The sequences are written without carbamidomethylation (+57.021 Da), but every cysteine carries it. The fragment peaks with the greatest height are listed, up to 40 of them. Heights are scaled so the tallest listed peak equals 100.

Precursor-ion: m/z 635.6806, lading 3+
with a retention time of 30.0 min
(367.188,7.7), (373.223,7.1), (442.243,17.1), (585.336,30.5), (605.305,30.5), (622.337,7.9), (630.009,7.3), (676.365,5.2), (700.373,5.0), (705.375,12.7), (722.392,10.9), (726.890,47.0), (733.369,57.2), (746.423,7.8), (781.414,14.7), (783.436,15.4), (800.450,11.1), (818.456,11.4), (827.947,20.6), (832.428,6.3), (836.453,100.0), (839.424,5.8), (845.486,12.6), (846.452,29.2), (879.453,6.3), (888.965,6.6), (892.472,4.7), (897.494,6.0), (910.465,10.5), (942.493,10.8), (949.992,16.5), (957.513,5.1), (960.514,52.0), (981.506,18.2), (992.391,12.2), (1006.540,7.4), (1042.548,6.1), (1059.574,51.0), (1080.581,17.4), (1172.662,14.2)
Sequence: RGDLYQLVDVQRLDSK
Conf.: very strong, 99%
Theoretical neutral mass: 1904.0116 Da
Error: +4.4 ppm
Precursor neutral mass: 1904.020 Da
Order not shown by the fragments: R1-L4, Q11-R12, L13-D14, S15-K16
Identified fragments: 367.188 [b6++] | 442.243 [b4] | 605.305 [b5] | 630.009 [parent-NH3+++] | 705.375 [a6] | 722.392 [b12++] | 733.369 [b6] | 746.423 [y6] | 818.456 [a7] | 827.947 [b14-NH3++] | 836.453 [b14++] | 845.486 [y7] | 846.452 [b7] | 942.493 [y8-H2O] | 960.514 [y8] | 1042.548 [b9-H2O] | 1059.574 [y9] | 1172.662 [y10]

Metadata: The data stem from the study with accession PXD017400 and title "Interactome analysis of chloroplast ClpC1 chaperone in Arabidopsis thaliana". Sample from Arabidopsis thaliana. The sample: material: rosette leaf, StrepTactin affinity eluate. Proteolytic enzyme: trypsin. Measurements were performed with Q Exactive as the instrument.